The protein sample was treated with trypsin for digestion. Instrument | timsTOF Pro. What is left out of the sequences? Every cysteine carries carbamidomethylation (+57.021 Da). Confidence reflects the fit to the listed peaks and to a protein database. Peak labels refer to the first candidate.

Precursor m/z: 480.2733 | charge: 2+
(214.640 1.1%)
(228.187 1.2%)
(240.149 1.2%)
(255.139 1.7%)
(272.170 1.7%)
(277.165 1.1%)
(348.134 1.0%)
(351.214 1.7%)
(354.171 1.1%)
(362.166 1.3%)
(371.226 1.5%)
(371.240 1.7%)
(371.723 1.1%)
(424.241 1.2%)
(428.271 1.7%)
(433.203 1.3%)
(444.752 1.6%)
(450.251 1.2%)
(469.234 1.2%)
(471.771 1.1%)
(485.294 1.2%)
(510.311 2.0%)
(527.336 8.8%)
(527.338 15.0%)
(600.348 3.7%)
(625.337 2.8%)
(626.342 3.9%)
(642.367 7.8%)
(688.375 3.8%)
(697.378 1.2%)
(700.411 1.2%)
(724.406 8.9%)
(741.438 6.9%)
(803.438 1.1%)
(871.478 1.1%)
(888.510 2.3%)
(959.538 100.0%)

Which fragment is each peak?
y2 at 272.170, y3 at 428.271, y4 at 527.338, y5 at 642.367, y6 at 741.438, y6^2 at 371.226, y7 at 888.510, y7^2 at 444.752, b4 at 433.203, b6 at 688.375, y4-NH3 at 510.311, y5-NH3 at 625.337, y6-NH3 at 724.406, y7-NH3 at 871.478, parent at 959.538

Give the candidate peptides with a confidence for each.
* AFVDVRPR [99%]

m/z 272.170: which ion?
mz=272.170; ion=y2; description=the last 2 residues (PR), charge 1+